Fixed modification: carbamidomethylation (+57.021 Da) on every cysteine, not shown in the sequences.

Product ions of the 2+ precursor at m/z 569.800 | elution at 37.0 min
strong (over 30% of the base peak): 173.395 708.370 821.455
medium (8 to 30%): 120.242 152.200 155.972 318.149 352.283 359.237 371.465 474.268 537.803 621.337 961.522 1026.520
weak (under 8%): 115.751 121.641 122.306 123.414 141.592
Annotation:
318.149  b3
359.237  y3
474.268  y4
537.803  precursor-CH4SO++
621.337  y5
708.370  y6
821.455  y7
Top hit: LGM(ox)LSFDALR (0.99)
Modifications: oxidation on M3
Intensity explained: 50%
Backbone bonds with an ion: 5 of 9
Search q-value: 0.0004
Protein: DUF885 domain-containing protein (FEAC_28530, A0A0D8FQJ5)
Protein's organism: Ferrimicrobium acidiphilum
Neutral mass: 1137.585 Da

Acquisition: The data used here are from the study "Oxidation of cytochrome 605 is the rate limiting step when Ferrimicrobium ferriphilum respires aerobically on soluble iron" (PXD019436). The sample derives from Ferrimicrobium acidiphilum DSM 19497. The sample: run type: fraction series; strain: DSM 19497; material: cells; fraction: basic reverse phase fraction 03. Enzymatic digestion was performed using trypsin. Instrument: Orbitrap Fusion; fragmentation: HCD.